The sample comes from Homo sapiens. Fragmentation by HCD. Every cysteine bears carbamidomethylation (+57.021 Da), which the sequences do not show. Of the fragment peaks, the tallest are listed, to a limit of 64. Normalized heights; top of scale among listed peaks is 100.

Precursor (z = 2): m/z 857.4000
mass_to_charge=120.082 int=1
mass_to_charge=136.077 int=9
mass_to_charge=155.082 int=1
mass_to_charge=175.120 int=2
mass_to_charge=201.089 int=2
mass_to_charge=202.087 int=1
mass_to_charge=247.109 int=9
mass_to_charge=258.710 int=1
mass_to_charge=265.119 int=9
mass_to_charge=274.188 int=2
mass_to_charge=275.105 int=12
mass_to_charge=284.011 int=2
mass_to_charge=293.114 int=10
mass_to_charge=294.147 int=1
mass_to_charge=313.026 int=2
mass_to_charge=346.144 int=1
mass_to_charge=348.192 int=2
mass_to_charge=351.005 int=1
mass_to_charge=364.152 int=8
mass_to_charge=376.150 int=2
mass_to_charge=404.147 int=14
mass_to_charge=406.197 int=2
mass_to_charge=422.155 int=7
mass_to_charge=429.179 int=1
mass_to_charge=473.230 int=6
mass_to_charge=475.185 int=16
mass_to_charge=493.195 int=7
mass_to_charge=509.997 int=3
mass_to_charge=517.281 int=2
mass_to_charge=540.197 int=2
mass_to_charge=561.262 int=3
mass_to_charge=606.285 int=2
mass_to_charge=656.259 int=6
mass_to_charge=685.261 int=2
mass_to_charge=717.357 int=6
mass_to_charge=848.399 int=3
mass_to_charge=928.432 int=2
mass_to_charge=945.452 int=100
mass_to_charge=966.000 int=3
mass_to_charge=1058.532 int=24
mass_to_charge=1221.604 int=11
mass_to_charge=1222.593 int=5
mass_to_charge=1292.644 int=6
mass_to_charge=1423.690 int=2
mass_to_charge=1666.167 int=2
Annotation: 175.120 = y1+, 274.188 = y2+, 517.281 = y4+, 717.357 = y6+, 848.399 = y7+, 945.452 = y8+, 473.230 = y8++, 1058.532 = y9+, 1221.604 = y10+, 1292.644 = y11+, 293.114 = b2+, 422.155 = b3+, 493.195 = b4+, 656.259 = b5+, 928.432 = y8-NH3+, 275.105 = b2-H2O+, 404.147 = b3-H2O+, 475.185 = b4-H2O+, 265.119 = a2+, 201.089 = EA internal, 346.144 = YEA-H2O internal, 348.192 = AYL internal, 364.152 = YEA internal, 136.077 = imm(Y)
Matches:
1. EYEAYLPMAENEVR (0.99)
Modifications: none
Elemental formula: C75H112N18O26S
Calculated mass: 1712.7716 Da
Precursor mass error: +8.1 ppm
Share of listed intensity explained: 85%
Backbone bonds with an ion: 10 of 13
Protein: Molybdopterin synthase catalytic subunit (MOCS2, O96007)
Protein positions: 91-104
Taxon: Homo sapiens
Order not shown by the fragments: E1-Y2, A9-E10, N11-E12